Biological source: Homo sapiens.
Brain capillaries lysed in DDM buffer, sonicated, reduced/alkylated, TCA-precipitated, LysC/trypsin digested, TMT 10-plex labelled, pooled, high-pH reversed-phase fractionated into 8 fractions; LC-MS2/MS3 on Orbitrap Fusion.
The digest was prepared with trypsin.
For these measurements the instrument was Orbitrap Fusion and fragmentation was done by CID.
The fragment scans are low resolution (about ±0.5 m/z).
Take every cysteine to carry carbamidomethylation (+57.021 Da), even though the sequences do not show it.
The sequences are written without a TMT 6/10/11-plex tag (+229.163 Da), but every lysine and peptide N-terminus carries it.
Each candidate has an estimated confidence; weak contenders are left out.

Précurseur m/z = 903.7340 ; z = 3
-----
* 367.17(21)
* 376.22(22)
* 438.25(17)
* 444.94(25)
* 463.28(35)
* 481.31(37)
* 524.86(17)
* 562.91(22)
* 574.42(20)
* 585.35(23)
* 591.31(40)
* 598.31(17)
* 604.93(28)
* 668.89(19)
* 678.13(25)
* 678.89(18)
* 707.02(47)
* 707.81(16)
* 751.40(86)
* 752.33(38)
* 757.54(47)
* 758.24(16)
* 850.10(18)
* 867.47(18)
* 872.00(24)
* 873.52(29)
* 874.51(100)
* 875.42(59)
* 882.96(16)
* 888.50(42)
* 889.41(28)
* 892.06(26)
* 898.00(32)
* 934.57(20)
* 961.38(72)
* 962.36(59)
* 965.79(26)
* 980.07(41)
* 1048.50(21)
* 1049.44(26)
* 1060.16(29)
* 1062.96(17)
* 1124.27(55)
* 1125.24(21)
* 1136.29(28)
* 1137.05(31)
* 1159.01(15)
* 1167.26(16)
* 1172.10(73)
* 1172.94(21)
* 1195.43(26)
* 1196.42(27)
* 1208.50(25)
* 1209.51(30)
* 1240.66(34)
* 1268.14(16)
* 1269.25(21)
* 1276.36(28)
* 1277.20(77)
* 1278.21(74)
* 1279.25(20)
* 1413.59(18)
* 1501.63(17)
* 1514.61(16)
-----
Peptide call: HAFCTDYATGFCCHCQSK with an M+1 precursor (55%)
Precursor neutral mass: 2708.180 Da (M+1 peak)
Fragment annotation:
| m/z | ion |
|---|---|
| 367.17 | b1 |
| 376.22 | y1 |
| 438.25 | b2 |
| 444.94 | y5 2+ |
| 463.28 | y2 |
| 481.31 | b6 2+ |
| 524.86 | y6 2+ |
| 562.91 | b7 2+ |
| 585.35 | b3 |
| 591.31 | y3 |
| 598.31 | b8 2+ |
| 604.93 | y7 2+ |
| 707.02 | y9 2+ |
| 751.40 | y4 |
| 752.33 | y4 iso1 |
| 757.54 | y10 2+ |
| 874.51 | y12 2+ |
| 888.50 | y5 |
| 889.41 | y5 iso1 |
| 961.38 | b6 |
| 1048.50 | y6 |
| 1136.29 | y16 2+ |
| 1167.26 | b17 2+ |
| 1195.43 | b8 |
| 1208.50 | y7 |